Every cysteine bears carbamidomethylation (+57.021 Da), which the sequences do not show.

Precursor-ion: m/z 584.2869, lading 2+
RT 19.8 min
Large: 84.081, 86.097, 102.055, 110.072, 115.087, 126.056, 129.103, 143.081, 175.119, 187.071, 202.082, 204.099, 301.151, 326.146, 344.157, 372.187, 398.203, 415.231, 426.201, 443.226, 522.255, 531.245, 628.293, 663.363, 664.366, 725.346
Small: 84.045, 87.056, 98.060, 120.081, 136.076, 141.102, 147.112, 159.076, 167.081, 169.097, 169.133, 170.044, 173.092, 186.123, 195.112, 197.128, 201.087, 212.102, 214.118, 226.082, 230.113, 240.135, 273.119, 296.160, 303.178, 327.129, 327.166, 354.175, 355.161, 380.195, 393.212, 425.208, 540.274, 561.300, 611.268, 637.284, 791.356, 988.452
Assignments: immonium E-H2O (84.045); immonium N (87.056); immonium E (102.055); a2 (115.087); b2 (143.081); int(AS) (159.076); int(VP-CO) (169.133); int(NV-CO) (186.123); y2-NH3 (187.071); int(PP) (195.112); int(VP) (197.128); int(SN) (202.082); y2 (204.099); b3-H2O (212.102); int(NV) (214.118); b3 (230.113); int(ASN) (273.119); int(PPT) (296.160); int(SNV) (301.151); b4-H2O (326.146); b4-NH3 (327.129); b4 (344.157); int(ASNV) (372.187); int(PPPT) (393.212); int(SNVP) (398.203); a5 (415.231); b5-H2O (425.208); b5-NH3 (426.201); b5 (443.226); int(PPPTE) (522.255); y5 (531.245); b6 (540.274); y6-NH3 (611.268); y6 (628.293); y7 (725.346)
Call: AASNVPPPTENA (confident)
Mods: none
Monoisotopic mass: 1166.5568 Da
Mass error: +2.1 ppm
Intensity explained: 67%
Bonds covered: 7 of 11
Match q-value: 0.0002
Taxon: Myxococcus xanthus
Measured neutral mass: 1166.559 Da

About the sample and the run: The specimen is from Myxococcus xanthus DK 1622. Digestion of the proteins employed trypsin. The measurements were made on Q Exactive.